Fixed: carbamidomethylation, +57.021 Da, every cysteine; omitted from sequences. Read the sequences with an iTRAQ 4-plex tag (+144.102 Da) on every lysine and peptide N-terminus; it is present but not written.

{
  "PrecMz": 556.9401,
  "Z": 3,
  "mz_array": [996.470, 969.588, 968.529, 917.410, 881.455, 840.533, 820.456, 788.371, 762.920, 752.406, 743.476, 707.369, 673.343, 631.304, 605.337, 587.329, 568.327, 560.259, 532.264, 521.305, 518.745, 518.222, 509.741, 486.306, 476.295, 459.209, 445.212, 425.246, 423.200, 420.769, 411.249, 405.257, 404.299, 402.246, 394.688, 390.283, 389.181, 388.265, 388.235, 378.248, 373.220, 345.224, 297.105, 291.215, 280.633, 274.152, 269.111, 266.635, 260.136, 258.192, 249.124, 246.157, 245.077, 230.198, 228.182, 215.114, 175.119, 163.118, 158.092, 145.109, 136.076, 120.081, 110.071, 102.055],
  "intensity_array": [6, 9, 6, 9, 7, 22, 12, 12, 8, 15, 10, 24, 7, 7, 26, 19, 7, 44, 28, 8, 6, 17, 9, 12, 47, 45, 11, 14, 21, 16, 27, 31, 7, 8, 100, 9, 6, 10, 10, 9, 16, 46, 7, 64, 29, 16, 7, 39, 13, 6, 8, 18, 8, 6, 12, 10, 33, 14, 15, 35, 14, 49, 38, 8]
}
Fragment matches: y1 291.215 | y2 405.257 | y3 476.295 | y4 605.337 | y5 752.406 | y6 881.455 | y7 996.470 | b1 260.136 | b2 423.200 | b3 560.259 | b3++ 280.633 | b4 673.343 | b5 788.371 | b5++ 394.688 | b6 917.410 | b6++ 459.209 | y2-NH3 388.235 | y4-H2O 587.329 | a3 532.264 | internal-DE 245.077 | immonium E 102.055 | immonium H 110.071 | immonium F 120.081 | immonium Y 136.076 | whole tag 145.109
Candidates:
1. DYHLDEFEANK	99%
Molecular formula: C69[13C]6H109N17[15N]2O24; Calculated monoisotopic mass: 1667.8035 Da; Mass error: -3.0 ppm; Matched intensity: 57%; Protein match: Myoferlin (Myof, Q69ZN7); Residues whose order the peaks leave open: none

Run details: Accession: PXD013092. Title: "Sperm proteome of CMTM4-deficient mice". Sampled organism(s): Mus musculus. Conditions of this sample: material: sperm; itraq mix: Cmtm4 knockout and wild type. Digest: trypsin. The peptides were measured on Q Exactive.